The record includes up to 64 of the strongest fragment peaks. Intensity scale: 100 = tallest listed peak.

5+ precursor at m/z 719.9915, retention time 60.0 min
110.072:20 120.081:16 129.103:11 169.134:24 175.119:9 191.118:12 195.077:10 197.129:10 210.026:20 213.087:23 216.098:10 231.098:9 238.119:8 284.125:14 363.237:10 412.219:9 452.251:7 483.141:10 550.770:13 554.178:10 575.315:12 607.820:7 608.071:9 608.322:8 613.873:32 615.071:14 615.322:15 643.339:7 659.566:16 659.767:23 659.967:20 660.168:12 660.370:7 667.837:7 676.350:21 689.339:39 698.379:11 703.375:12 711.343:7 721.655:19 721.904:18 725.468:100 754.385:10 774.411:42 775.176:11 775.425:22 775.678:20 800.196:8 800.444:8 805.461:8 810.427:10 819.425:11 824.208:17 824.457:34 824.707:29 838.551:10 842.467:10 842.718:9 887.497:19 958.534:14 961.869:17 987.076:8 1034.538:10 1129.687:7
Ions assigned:
* 725.47 = y6
* 613.87 = y11++
* 659.77 = y31^5 M+1
* 213.09 = b2-H2O
* 659.97 = y31^5 M+2
* 110.07 = Imm-H
* 659.57 = y31^5
* 284.13 = b3-H2O
* 660.17 = y31^5 M+3
* 838.55 = y7
* 363.24 = y6++
* 175.12 = y1
* 231.10 = b2
* 412.22 = PVSQ internal
* 805.46 = y23+++
* 987.08 = y19++
* 1129.69 = y10
Best candidate: ETAPVSQPENKPESKPGPVGPELPPGHIPIQVIR with an M+1 precursor
Certainty: 0.55

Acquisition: The sample analysed here came from Homo sapiens. The sample: material: kidney tissue; method: LC-MS/MS, Q Exactive HF. Peptides were produced with trypsin as the protease. Fragmentation technique: HCD.